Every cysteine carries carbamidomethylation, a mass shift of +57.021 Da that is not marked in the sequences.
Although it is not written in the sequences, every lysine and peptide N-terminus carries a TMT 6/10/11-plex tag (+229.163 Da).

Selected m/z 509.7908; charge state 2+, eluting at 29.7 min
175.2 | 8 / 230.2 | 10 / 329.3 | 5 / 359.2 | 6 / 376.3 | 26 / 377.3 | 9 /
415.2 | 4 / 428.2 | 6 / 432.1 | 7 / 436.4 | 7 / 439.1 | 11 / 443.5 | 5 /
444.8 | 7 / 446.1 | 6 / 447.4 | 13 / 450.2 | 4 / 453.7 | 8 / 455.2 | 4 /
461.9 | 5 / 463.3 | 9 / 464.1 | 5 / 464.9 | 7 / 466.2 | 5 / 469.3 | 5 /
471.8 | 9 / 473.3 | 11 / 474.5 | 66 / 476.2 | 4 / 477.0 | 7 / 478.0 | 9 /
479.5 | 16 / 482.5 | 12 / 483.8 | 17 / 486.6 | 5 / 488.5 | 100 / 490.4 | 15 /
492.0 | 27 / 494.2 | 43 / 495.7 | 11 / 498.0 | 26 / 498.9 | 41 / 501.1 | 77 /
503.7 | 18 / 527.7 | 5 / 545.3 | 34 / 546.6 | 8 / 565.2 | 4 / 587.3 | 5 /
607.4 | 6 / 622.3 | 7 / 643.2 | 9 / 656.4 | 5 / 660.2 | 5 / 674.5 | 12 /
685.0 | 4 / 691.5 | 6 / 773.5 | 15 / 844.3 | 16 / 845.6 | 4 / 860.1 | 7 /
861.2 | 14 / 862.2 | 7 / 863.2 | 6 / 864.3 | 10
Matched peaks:
175.2,y1 +R
545.3,y5
359.2,b1 +E
474.5,b2 +D
587.3,b3 +L
674.5,b4 +S
773.5,b5 +V
415.2,y4-NH3
656.4,b4-H2O
446.1,a2
501.1,p-H2O++
Proposed peptide: EDLSVAR - 0.98
Mass error: +1.3 ppm
Backbone bonds with an ion: 6 of 6
Source protein: Exportin-6 (XPO6, Q96QU8)
Organism: Homo sapiens
Observed mass: 1017.567 Da
Order not fixed by the main ion series: none

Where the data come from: Organism of origin: Homo sapiens. Experimental condition: run type: fraction series; material: hiPSC-derived pancreatic endocrine cells and adult pancreatic islets (mixed in TMT pool); extract: basic pH reversed-phase peptide fraction. The proteins had been digested by trypsin. Acquisition details: instrument Orbitrap Fusion, fragmentation CID. The fragment scans are low resolution (about ±0.5 m/z).